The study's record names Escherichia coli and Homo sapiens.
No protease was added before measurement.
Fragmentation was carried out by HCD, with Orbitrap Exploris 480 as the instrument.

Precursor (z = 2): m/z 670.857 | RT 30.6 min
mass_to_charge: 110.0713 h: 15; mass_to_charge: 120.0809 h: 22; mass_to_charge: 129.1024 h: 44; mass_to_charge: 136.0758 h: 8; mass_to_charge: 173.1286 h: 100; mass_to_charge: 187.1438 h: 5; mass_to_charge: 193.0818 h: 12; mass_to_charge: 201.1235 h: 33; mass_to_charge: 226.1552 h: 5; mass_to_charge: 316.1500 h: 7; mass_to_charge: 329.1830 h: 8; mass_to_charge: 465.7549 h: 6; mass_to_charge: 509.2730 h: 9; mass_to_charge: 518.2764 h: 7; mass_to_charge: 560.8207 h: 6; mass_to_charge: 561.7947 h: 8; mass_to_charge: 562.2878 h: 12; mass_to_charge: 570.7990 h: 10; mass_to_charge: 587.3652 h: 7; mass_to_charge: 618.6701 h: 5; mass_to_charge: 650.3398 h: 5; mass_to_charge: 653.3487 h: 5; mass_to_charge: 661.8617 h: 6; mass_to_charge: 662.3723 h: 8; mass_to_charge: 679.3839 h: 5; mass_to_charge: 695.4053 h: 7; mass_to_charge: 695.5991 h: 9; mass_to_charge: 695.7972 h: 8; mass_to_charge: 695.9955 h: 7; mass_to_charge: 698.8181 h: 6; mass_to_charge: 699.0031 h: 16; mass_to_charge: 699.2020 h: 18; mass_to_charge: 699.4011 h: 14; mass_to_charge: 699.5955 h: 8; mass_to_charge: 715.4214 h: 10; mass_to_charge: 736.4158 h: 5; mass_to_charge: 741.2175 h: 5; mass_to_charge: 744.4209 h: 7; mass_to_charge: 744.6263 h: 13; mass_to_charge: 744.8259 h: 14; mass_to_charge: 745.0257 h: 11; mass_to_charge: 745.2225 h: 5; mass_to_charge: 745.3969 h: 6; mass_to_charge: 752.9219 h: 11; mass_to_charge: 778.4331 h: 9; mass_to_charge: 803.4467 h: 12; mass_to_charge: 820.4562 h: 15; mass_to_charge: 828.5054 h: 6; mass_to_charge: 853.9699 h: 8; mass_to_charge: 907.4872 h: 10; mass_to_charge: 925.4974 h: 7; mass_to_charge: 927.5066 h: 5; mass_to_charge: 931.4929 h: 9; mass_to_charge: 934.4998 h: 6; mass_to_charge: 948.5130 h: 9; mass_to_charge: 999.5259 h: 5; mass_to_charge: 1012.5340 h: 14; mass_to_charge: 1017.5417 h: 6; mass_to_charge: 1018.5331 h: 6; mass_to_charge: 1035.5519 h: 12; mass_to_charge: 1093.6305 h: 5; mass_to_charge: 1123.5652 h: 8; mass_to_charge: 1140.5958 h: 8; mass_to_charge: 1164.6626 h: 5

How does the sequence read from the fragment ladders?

The precursor at m/z 670.857 with charge 2+ has a neutral mass of 1339.699 Da.

In the y series, reading runs from the C-terminus and begins at water plus a proton (19.018):
y2 193.0818: +174.0640 = tentatively A + C, or S + S, order unknown
y? 650.3398: +457.2580 = a stretch of undetermined residues
y? 778.4331: +128.0933 = K
y? 925.4974: +147.0643 = F
y? 1012.5340: +87.0366 = S
y? 1140.5958: +128.0618 = Q
Between the last y ion and the whole peptide (MH+): 200.11 = tentatively L/I + S, or T + V, order unknown

b ions in order from the N-terminus, measured from a proton (1.007):
b2 201.1235: +200.1162 = tentatively L/I + S, or T + V, order unknown
b3 329.1830: +128.0595 = Q
b? 934.4998: +605.3168 = a stretch of undetermined residues
b? 1035.5519: +101.0521 = T
From the last b ion to the whole peptide (MH+, less water): 287.14 = tentatively M + R, or T + W, order unknown

b 934.4998 plus y 650.3398 differs from the neutral mass plus two protons by 243.13 = tentatively D + K, or R + S, order unknown
b 1035.5519 plus y 193.0818 differs from the neutral mass plus two protons by 113.08 = L/I

That gives <200.1162>QSFK<243.13>TL<174.0640>; these steps do not settle the rest. L is written for L/I.

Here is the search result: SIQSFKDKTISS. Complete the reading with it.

The gap of 200.1162 is SI, calculated 200.116.
The gap of 243.13 is DK, calculated 243.122.
The gap of 174.0640 is SS, calculated 174.064.
Its calculated mass is 1339.698 Da, and the precursor gives 1339.699.

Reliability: very high
Fragment annotation:
- a2, 173.13
- b2, 201.12
- F immonium, 120.08
- y9, 1012.53
- y2, 193.08
- y10-NH3++, 562.29
- b9, 1035.55
- y10++, 570.80
- y8-H2O, 907.49
- y7, 778.43
- b9-H2O++, 509.27
- b3, 329.18
- y10, 1140.60
- y10-NH3, 1123.57
- y10-H2O++, 561.79
- y8, 925.50
- b9++, 518.28
- b9-NH3, 1018.53
- b9-H2O, 1017.54
- b8, 934.50
- y6, 650.34